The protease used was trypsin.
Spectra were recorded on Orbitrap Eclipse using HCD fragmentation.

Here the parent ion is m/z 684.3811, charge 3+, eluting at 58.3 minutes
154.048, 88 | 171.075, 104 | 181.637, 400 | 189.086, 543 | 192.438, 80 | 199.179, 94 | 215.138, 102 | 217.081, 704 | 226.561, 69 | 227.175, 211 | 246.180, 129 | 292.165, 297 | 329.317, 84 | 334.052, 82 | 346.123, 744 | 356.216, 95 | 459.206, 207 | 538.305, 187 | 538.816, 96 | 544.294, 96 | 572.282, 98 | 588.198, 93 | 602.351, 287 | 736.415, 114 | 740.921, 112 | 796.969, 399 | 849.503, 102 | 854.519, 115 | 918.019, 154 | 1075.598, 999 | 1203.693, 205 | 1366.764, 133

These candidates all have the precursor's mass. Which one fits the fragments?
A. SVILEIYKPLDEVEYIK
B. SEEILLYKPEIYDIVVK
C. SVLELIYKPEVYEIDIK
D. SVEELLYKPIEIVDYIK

Select B (SEEILLYKPEIYDIVVK). The counts of b and y ions that match are 0 for A, 13 for B, 0 for C and 0 for D.

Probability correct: 0.99
Peak annotations: a2 189.086 | int(IL-CO) 199.179 | b2 217.081 | int(IL) 227.175 | y2 246.180 | int(YK) 292.165 | b3 346.123 | int(EIL) 356.216 | b4 459.206 | y9²⁺ 538.305 | y10²⁺ 602.351 | y6 736.415 | y13²⁺ 796.969 | y7 849.503 | y15²⁺ 918.019 | y9 1075.598 | y10 1203.693 | y11 1366.764